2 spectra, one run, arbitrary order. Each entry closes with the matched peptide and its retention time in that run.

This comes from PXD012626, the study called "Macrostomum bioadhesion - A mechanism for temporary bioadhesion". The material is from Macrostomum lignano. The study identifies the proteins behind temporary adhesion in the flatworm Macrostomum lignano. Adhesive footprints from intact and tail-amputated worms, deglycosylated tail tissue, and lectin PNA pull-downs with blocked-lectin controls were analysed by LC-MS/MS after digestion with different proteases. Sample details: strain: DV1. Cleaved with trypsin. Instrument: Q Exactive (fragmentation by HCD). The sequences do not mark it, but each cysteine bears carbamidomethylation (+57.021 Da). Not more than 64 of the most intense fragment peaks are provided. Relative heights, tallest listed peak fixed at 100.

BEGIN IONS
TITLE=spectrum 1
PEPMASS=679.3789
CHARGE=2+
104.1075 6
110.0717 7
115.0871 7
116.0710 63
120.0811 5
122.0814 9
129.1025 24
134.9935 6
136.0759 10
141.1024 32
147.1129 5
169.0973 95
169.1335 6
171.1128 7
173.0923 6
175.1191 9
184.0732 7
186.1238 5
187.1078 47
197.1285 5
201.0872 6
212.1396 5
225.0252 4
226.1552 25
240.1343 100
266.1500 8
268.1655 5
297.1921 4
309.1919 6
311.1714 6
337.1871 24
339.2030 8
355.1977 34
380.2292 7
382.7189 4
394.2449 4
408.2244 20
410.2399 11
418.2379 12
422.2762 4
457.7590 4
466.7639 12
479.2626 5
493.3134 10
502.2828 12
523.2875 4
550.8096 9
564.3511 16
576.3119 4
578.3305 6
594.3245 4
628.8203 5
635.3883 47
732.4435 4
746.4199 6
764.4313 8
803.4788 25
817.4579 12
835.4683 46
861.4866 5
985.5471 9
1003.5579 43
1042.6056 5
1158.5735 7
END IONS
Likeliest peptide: EAPKPVAAAPAPAAP 0.99
Ions assigned: y3-H2O at 240.13; y2-H2O at 169.10; y1 at 116.07; y2 at 187.11; b9 at 835.47; b11 at 1003.56; y4 at 355.20; y4-H2O at 337.19; b4-H2O at 408.22; int(PKPVAA) at 564.35; b9-H2O at 817.46; b11++ at 502.28; b10++ at 466.76; b9++ at 418.24; int(PVAAA) at 410.24; int(PKPVA) at 493.31; b12++ at 550.81; b11-H2O at 985.55; int(PVAA) at 339.20; b8 at 764.43; int(PAP) at 266.15; b8-H2O at 746.42; int(AAAP) at 311.17; a2 at 173.09; b2 at 201.09; int(PVA) at 268.17; int(PKPV) at 422.28; int(APK) at 297.19; y7 at 594.32; b5 at 523.29; b10-H2O++ at 457.76; b8++ at 382.72; int(APKP) at 394.24
Eluted at 27.8 min

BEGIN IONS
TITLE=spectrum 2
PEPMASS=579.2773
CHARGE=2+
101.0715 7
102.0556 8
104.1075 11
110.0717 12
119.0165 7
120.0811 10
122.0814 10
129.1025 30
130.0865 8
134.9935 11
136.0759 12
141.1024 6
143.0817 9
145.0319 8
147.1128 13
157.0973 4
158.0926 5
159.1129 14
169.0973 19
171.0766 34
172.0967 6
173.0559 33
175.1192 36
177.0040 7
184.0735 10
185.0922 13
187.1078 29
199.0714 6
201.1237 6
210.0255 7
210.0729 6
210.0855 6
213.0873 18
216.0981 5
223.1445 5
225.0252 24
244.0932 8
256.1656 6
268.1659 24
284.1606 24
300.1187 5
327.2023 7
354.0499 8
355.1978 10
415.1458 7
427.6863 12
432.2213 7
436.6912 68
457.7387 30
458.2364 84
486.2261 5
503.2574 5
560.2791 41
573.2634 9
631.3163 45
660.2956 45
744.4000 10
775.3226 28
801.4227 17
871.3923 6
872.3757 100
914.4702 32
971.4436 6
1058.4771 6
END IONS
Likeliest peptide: VSVPDSN(deam)GPER 0.99
Ions assigned: y8 at 872.38; y4 at 458.24; y8++ at 436.69; y6 at 660.30; y1 at 175.12; int(N(deam)G) at 173.06; b2 at 187.11; y7 at 775.32; int(SVP) at 284.16; b3-H2O at 268.17; b2-H2O at 169.10; int(PD) at 213.09; a2 at 159.11; int(PD-CO) at 185.09; y8-H2O++ at 427.69; y5 at 573.26; imm(E) at 102.06; int(PDSN(deam)) at 415.15; y10 at 1058.48; y9 at 971.44; y9++ at 486.23; int(PDS) at 300.12; y1-NH3 at 158.09
Eluted at 24.5 min